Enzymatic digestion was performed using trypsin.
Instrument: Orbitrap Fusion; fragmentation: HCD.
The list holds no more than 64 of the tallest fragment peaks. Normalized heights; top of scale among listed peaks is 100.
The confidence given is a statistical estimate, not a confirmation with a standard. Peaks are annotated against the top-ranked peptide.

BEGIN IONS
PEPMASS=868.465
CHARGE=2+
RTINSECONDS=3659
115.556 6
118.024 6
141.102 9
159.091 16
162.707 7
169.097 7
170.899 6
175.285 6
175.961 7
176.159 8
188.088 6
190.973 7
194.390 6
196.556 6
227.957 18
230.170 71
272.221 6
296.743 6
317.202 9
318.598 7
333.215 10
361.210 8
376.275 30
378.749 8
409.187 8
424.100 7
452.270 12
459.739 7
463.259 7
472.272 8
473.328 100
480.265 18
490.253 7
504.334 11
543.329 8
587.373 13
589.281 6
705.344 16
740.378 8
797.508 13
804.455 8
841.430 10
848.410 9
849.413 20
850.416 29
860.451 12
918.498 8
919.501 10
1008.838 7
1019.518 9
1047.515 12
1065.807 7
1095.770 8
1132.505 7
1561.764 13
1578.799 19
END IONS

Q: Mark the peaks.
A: 159.091 -> imm(W), 230.170 -> cleaved tag, 333.215 -> a1, 361.210 -> b1, 376.275 -> y1, 490.253 -> b2, 504.334 -> y2, 705.344 -> b4, 804.455 -> y4, 918.498 -> y5

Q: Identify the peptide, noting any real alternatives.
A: (+229.16)-MESQLNNWQK(+229.16), probability 99%

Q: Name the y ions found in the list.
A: y1, y2, y4 and y5.